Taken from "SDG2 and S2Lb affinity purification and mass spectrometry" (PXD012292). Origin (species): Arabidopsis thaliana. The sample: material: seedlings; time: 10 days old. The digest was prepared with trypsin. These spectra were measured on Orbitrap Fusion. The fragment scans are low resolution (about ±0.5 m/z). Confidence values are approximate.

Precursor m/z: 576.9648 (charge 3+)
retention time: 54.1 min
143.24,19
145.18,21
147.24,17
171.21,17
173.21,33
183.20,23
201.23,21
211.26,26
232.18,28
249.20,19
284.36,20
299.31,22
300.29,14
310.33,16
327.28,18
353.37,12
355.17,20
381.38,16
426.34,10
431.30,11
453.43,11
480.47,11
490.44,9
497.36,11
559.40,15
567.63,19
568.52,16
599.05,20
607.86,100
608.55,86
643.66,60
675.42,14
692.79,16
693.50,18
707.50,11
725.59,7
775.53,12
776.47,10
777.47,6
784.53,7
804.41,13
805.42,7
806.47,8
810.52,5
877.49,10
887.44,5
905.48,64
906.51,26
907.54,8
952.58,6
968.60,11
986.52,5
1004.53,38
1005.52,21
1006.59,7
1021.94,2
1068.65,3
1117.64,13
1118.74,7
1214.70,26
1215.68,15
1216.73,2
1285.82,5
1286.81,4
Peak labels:
145.18,b2
147.24,y1
173.21,b4 2+
232.18,b3
284.36,y2
327.28,b4-H2O
426.34,b5-H2O
431.30,y3
453.43,y7 2+
497.36,b6-H2O
559.40,y9 2+
599.05,y10-H2O 2+
607.86,y10 2+
643.66,y11 2+
675.42,y5
707.50,b8-H2O
725.59,b8
804.41,y6
805.42,y6 iso1
806.47,b9-H2O
887.44,y7-H2O
905.48,y7
906.51,y7 iso1
986.52,y8-H2O
1004.53,y8
1005.52,y8 iso1
1117.64,y9
1118.74,y9 iso1
1214.70,y10
1215.68,y10 iso1
1285.82,y11
1286.81,y11 iso1
Proposed sequence: SGSIVAPLVTEEDFHK
ID confidence: secure
Elemental formula: C77H121N19O26
Calculated mass: 1727.8730 Da
Error: -0.3 ppm
Intensity explained: 58%
Cleavages seen: 13 of 15
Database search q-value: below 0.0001
Residues whose order the peaks leave open: S1-G2, E12-D13